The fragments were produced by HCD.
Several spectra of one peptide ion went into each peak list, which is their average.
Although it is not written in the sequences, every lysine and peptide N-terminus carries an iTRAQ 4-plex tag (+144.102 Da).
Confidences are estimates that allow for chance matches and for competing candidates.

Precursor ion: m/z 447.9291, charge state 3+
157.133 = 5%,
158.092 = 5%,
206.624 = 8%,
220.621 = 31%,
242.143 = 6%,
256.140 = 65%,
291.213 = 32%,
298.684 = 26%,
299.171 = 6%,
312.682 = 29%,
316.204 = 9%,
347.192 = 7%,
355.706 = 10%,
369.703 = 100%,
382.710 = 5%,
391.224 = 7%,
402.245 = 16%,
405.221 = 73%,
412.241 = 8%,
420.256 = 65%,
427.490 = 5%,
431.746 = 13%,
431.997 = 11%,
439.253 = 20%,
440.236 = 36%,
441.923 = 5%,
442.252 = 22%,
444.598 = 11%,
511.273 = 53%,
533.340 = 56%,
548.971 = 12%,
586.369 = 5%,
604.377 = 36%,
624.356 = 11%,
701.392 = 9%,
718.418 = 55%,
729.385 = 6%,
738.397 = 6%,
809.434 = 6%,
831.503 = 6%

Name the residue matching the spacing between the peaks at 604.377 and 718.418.
The spacing of 114.041 matches asparagine (N), whose residue mass is 114.043.

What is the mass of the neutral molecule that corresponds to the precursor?
1340.765 Da, obtained as 3 × (m/z − 1.00728).

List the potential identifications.
* ASHALNALEK, 99%

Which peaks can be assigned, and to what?
y_1 291.213
y_2 420.256
y_3 533.340
y_4 604.377
y_5 718.418
y_6 831.503
b_3 440.236
b_3++ 220.621
b_4 511.273
b_4++ 256.140
b_5 624.356
b_5++ 312.682
b_6 738.397
b_6++ 369.703
b_7 809.434
b_7++ 405.221
y_2-H2O 402.245
y_4-H2O 586.369
y_5-NH3 701.392
a_3 412.241
precursor-H2O+++ 441.923
precursor-NH3+++ 442.252
internal-ALN 299.171

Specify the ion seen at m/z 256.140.
m/z 256.140 is b_4++: the first 4 residues (ASHA), charge 2+.

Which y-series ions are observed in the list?
y1, y2, y3, y4, y5 and y6.

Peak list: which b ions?
b3, b4, b5, b6 and b7.